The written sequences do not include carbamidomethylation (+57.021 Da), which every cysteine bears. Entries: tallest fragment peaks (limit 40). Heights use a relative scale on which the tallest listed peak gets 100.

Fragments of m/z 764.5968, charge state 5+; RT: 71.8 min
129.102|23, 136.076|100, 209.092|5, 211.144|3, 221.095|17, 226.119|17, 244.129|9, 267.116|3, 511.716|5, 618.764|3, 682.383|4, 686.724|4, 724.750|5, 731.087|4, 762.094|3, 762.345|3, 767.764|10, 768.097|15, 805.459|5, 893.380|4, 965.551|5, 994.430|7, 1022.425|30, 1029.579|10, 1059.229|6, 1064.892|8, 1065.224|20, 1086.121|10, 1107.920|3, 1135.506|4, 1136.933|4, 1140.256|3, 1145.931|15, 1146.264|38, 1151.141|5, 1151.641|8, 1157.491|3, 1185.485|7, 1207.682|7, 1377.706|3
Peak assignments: {"imm. Y": 136.076, "PL internal": 211.144, "y2": 221.095, "b2-H2O": 226.119, "b2": 244.129, "b6": 682.383, "PETRYD internal": 762.345, "b19+++": 767.764, "b19+++ isotope": 768.097, "b20+++": 805.459, "b26+++": 1059.229, "b28+++": 1145.931, "b28+++ isotope": 1146.264, "b19++": 1151.141, "b19++ isotope": 1151.641, "b20++": 1207.682}
Rank 1: DKPLVEPIKHKKFQVQEQQLPETRYDMEYMA (confidence 0.60); or something unlisted (confidence 0.40)
Observed mass: 3817.948 Da

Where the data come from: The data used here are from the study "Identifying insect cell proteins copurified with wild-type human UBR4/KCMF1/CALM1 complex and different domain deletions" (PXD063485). Species sampled: Trichoplusia ni. Sample conditions: strain: High Five cells; material: purified recombinant human UBR4/KCMF1/CALM1 complex with copurified insect proteins; extract: HisTrap affinity and size-exclusion purification. Digestion protease: Asp-N. MS/MS on Orbitrap Exploris 480, fragmentation by HCD.